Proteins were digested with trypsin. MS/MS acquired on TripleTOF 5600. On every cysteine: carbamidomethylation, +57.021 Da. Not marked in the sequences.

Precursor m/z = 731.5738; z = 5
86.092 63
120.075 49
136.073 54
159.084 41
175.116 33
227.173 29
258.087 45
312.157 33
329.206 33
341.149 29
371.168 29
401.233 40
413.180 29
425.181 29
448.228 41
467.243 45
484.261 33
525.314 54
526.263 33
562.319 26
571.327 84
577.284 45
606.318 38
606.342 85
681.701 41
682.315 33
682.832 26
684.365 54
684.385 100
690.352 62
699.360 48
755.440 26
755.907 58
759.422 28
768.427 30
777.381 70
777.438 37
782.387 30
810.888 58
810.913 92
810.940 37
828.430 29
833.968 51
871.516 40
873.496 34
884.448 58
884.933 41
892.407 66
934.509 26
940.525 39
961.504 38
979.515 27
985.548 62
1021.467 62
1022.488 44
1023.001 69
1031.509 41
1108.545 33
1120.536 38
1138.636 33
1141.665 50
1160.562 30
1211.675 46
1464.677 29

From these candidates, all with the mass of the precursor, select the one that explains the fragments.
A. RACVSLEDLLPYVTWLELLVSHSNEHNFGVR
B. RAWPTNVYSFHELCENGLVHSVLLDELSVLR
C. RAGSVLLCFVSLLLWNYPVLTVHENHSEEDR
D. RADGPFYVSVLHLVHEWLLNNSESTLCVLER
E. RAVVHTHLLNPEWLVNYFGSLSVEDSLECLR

Answer E: RAVVHTHLLNPEWLVNYFGSLSVEDSLECLR.

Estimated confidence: high, 99%
Assigned peaks: 136.073 (immonium Y), 175.116 (y1), 401.233 (b7^2), 413.180 (PEW internal), 425.181 (NYF internal), 448.228 (y3), 526.263 (PEWL internal), 562.319 (b10-18^2), 571.327 (b10^2), 577.284 (y4), 681.701 (b17^3), 684.385 (b12^2), 690.352 (y5), 768.427 (b13-18^2), 777.381 (y6), 833.968 (b14^2), 892.407 (y7), 940.525 (b16^2), 1021.467 (y8), 1120.536 (y9), 1141.665 (b10), 1160.562 (b30^3), 1464.677 (y13)